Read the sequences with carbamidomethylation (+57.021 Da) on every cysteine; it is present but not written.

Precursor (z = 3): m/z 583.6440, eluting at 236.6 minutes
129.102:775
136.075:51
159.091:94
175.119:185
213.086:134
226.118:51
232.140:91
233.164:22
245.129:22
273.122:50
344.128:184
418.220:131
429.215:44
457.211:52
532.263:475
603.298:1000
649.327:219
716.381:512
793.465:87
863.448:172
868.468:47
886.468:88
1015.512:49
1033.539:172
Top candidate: VKPEMLSTFLANWGR [highly likely]
Mods: none; Chemical formula: C80H125N21O21S; Monoisotopic mass: 1747.9080 Da; Error: +1.3 ppm; Share of listed intensity explained: 64%; Bonds covered: 7 of 14; Precursor neutral mass: 1747.910 Da; Residues whose order the peaks leave open: V1-T8
Assignments: y5 (603.298); y6 (716.381); y4 (532.263); y1 (175.119); y7 (863.448); b9 (1033.539); y3 (418.220); immonium W (159.091); y2 (232.140); b8 (886.468); b8-H2O (868.468); internal ML (245.129)

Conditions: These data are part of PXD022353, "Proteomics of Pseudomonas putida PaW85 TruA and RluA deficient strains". Species: Pseudomonas putida KT2440. Enzyme used for proteolysis: trypsin. The experiment used LTQ Orbitrap XL as its mass spectrometer.